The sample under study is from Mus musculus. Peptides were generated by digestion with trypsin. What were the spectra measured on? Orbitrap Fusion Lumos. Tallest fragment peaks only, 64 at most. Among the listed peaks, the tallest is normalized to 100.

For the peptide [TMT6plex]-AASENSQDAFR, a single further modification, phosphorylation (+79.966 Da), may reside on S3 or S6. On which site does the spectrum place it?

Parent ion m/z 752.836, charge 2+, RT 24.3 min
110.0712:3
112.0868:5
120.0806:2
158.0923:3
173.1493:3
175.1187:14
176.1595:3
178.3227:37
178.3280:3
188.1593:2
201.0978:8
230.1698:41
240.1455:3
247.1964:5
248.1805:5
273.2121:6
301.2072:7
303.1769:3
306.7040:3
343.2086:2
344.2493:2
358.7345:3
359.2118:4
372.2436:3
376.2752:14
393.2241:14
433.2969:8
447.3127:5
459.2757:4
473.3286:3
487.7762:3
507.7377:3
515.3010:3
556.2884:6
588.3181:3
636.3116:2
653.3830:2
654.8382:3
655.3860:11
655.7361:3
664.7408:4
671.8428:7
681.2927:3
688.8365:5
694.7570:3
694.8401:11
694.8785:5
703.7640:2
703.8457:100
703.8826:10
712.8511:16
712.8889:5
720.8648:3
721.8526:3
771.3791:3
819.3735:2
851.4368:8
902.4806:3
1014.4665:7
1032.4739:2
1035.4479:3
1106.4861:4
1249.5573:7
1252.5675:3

Ion(s) b3 at 459.2757 and b4 at 588.3181: match for S6, no match for S3. S6 bears the modification, and the peptide is [TMT6plex]-AASENS[Phospho]QDAFR.

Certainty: confident, 99%
Peak assignments:
175.12  y1 +R
393.22  y3 +AF
636.31  y5 +QD
301.21  b1 +[TMT6plex]-A
372.24  b2 +A
459.28  b3 +S
588.32  b4 +E
158.09  y1-NH3
819.37  y7-H3PO4
1035.45  y9-H3PO4
1106.49  y10-H3PO4
771.38  b6-H3PO4
1014.47  b8-H3PO4
273.21  a1
344.25  a2
703.85  parent-H3PO4 2+
112.09  immonium R-NH3
120.08  immonium F
230.17  cleaved tag